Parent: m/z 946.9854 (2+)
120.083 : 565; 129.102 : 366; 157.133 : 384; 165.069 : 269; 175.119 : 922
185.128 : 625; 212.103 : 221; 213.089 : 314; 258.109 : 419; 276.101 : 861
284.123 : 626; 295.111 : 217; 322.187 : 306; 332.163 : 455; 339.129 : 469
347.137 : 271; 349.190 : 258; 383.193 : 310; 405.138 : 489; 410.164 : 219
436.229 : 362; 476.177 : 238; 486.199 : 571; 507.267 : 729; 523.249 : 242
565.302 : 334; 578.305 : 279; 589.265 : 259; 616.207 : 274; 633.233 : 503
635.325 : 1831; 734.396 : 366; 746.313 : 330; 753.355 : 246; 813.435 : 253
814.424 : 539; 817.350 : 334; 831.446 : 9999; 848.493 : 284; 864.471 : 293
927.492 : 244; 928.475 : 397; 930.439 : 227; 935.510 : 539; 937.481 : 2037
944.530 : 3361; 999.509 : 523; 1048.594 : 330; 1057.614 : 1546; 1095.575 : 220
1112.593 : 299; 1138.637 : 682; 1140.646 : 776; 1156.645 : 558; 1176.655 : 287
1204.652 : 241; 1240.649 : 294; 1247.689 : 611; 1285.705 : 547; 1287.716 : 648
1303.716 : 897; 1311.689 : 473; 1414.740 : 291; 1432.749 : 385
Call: no peptide assigned

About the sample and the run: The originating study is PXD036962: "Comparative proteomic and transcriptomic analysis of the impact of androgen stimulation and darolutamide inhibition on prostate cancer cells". In terms of species, the sample is from Homo sapiens. Recorded for this sample: strain: VCaP; material: prostate cancer cell line. Digestion of the proteins employed trypsin. Fragment spectra were generated by HCD and measured on Q Exactive Plus.